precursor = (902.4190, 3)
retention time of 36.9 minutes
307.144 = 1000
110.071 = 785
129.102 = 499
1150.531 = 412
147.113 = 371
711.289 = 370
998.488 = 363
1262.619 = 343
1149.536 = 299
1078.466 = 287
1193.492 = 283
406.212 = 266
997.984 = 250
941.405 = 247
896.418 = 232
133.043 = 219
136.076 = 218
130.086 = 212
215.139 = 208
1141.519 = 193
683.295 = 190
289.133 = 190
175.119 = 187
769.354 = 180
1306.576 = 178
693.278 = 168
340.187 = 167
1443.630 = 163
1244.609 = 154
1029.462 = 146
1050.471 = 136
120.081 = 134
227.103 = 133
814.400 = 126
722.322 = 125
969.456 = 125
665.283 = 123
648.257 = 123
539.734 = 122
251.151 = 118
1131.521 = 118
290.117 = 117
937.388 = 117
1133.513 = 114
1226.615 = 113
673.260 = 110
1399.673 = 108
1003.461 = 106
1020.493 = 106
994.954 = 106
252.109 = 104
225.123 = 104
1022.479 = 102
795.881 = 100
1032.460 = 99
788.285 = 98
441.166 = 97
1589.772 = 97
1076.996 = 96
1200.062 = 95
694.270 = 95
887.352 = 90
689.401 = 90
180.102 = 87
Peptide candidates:
* ELGC[+57.0215]NHPEIVLHLDHGDSFEVC[+57.0215]K | very strong
PTMs: carbamidomethylation on C4 and carbamidomethylation on C22
Explained intensity: 84%
Cleavages seen: 13 of 22
Measured neutral mass: 2704.235 Da
Fragment ions: imm(H) = 110.071, imm(F) = 120.081, y(1)-H2O = 129.102, y(1)-NH3 = 130.086, imm(C(cam)) = 133.043, y(1) = 147.113, a(2) = 215.139, b(2)-H2O = 225.123, int(PE) = 227.103, int(LH) = 251.151, int(NH) = 252.109, y(2)-H2O = 289.133, y(2)-NH3 = 290.117, y(2) = 307.144, int(PEI) = 340.187, y(3) = 406.212, y(9) 2+ = 539.734, a(6) = 683.295, int(PEIVLH) = 689.401, b(6)-H2O = 693.278, b(6)-NH3 = 694.270, b(6) = 711.289, y(12) 2+ = 722.322, y(6) = 769.354, b(14) 2+ = 814.400, parent-H2O 3+ = 896.418, b(8) = 937.388, y(8) = 941.405, y(17) 2+ = 997.984, y(17) 2+ iso1 = 998.488, b(18)-H2O 2+ = 1003.461, a(9) = 1022.479, b(9)-H2O = 1032.460, b(9) = 1050.471, b(19)-H2O 2+ = 1076.996, y(9) = 1078.466, b(10)-H2O = 1131.521, b(20)-H2O 2+ = 1141.519, b(10) = 1149.536, b(20) 2+ = 1150.531, y(10) = 1193.492, b(21) 2+ = 1200.062, b(11)-H2O = 1244.609, b(11) = 1262.619, y(11) = 1306.576, b(12) = 1399.673, y(12) = 1443.630

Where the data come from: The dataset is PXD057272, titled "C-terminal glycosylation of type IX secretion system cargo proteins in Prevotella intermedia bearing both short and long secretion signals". Source species: Prevotella intermedia ATCC 25611 = DSM 20706. Conditions of this sample: strain: ATCC 25611; medium: brain-heart infusion and tryptic soy broth with hemin, vitamin K and cysteine; time: 24 h growth. Digest: trypsin. Analysis was carried out on Orbitrap Fusion Lumos.